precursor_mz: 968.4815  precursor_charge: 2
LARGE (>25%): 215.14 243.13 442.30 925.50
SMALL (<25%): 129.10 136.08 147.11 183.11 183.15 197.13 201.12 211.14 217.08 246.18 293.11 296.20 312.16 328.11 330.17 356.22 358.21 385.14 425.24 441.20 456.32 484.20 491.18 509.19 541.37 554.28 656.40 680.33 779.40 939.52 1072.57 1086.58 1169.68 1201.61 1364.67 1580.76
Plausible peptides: no confident match

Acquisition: Taxonomy: Bacillus subtilis subsp. subtilis str. 168. Recorded for this sample: strain: 168. Proteins were proteolysed with trypsin. Acquisition instrument: Q Exactive.